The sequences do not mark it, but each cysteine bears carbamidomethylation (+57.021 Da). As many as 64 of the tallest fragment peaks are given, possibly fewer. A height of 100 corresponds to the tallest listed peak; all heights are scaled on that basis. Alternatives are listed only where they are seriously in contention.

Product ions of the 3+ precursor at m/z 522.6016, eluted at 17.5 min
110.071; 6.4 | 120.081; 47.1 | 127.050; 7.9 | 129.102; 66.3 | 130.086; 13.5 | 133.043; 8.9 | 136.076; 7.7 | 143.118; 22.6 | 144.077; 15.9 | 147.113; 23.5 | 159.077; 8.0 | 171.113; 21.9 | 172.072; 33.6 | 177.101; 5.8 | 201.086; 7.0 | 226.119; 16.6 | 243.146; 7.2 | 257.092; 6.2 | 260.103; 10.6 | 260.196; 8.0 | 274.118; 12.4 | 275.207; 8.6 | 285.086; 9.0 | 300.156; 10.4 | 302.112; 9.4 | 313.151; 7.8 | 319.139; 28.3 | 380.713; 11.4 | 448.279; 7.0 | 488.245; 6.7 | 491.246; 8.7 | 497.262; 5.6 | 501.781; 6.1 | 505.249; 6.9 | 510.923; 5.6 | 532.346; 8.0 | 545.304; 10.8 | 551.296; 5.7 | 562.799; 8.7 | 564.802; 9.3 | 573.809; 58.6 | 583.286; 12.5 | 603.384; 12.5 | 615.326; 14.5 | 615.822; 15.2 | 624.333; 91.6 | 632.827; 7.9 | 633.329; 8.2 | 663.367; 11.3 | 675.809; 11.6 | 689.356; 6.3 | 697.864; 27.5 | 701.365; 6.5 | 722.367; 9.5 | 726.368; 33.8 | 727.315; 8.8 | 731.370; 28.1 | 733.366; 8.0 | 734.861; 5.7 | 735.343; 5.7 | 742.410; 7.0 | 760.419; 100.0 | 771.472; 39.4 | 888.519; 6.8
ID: NGFTGSNKPSQSTLK
Confidence in the match: 99%
Molecular formula: C66H108N20O24
Calculated monoisotopic mass: 1564.7845 Da
Matched intensity: 61%
Bonds covered: 11 of 14
Measured neutral mass: 1564.783 Da
Labelled peaks: 120.081 immonium F, 129.102 y1-H2O, 130.086 y1-NH3, 144.077 a2, 147.113 y1, 159.077 internal-TG, 172.072 b2, 243.146 internal-NK, 260.196 y2, 302.112 b3-NH3, 313.151 internal-PSQ, 319.139 b3, 380.713 y7^2, 448.279 y4, 501.781 y9^2, 545.304 y10^2, 564.802 y11-H2O^2, 573.809 y11^2, 615.326 y12-H2O^2, 615.822 y12-NH3^2, 624.333 y12^2, 663.367 y6, 689.356 y13-NH3^2, 697.864 y13^2, 742.410 y7-H2O, 760.419 y7, 888.519 y8

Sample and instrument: Method used for fragmentation: HCD. Origin: chemical peptide synthesis.